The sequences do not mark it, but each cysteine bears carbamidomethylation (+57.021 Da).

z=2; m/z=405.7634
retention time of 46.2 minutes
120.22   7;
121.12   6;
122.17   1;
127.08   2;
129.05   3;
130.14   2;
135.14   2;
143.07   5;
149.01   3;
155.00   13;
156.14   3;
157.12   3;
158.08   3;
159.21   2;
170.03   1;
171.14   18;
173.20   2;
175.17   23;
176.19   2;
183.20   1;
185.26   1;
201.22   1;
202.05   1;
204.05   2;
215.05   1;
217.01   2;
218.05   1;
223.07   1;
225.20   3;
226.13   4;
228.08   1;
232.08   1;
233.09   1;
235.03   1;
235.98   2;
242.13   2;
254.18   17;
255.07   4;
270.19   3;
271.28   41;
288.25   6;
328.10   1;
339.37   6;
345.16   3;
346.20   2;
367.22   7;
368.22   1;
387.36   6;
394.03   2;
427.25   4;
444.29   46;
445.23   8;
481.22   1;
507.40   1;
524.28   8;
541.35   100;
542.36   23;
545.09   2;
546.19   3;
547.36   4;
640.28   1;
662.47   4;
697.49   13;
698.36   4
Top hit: LGVPGVIR (firm)
PTMs: none; Mass error: -0.1 ppm; Backbone bonds with an ion: 7 of 7; Protein match: Probable allantoicase (alc, I7FL39); Location: 77-84; Observed mass: 809.512 Da; Residues the ladder does not order: none
Labelled peaks:
143.07 → a2
157.12 → y1-H2O
171.14 → b2
175.17 → y1
271.28 → y5^2+
288.25 → y2
367.22 → b4
368.22 → b4 iso1
387.36 → y3
427.25 → y4-NH3
444.29 → y4
445.23 → y4 iso1
524.28 → y5-NH3
541.35 → y5
542.36 → y5 iso1
697.49 → y7
698.36 → y7 iso1

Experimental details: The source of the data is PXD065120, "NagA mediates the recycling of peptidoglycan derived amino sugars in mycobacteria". Organism(s): Mycolicibacterium smegmatis. Recorded for this sample: material: whole cells; medium: Middlebrook 7H9; time: mid-exponential phase (OD600 0.8); genotype: nagA deletion mutant. Digestion enzyme: trypsin. Instrument | Orbitrap Fusion. Fragments were measured at unit resolution, so match them within 0.5 m/z.